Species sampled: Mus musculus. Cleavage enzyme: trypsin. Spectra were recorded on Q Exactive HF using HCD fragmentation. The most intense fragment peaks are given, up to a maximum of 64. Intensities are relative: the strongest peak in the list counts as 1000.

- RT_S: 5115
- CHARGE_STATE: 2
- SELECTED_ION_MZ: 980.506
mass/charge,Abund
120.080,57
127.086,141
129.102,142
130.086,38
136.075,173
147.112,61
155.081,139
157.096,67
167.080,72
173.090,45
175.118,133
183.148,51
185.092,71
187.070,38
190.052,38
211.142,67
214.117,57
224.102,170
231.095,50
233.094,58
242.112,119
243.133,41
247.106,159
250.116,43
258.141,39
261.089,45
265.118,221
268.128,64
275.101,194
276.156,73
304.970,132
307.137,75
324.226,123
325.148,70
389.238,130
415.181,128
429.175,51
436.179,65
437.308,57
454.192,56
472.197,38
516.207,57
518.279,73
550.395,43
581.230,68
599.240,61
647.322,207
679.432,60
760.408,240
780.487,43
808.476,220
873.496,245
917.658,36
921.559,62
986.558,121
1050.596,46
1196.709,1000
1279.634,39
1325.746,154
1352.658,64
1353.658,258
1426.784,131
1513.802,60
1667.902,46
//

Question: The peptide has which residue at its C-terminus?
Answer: K = lysine.

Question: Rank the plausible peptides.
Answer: EYGPSTEPLLLLEEIEK
Posterior probability: 99%
Alternatives: none

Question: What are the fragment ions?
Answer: int. GP-CO at 127.086; y1-H2O at 129.102; y1-NH3 at 130.086; immonium Y at 136.075; y1 at 147.112; int. GP at 155.081; int. PS-CO at 157.096; int. PS-H2O at 167.080; int. PL-CO at 183.148; int. PS at 185.092; int. PL at 211.142; int. GPS-H2O at 224.102; int. TE at 231.095; int. GPS at 242.112; int. LE at 243.133; y2-H2O at 258.141; a2 at 265.118; b2-H2O at 275.101; y2 at 276.156; int. PLL at 324.226; y3 at 389.238; int. PSTE at 415.181; b4-H2O at 429.175; int. PLLL at 437.308; b5-H2O at 516.207; y4 at 518.279; int. PLLLL at 550.395; y5 at 647.322; int. PLLLLE at 679.432; y6 at 760.408; y7 at 873.496; y8 at 986.558; y10 at 1196.709; y11 at 1325.746; y12 at 1426.784; y15 at 1667.902

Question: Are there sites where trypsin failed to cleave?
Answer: No missed sites.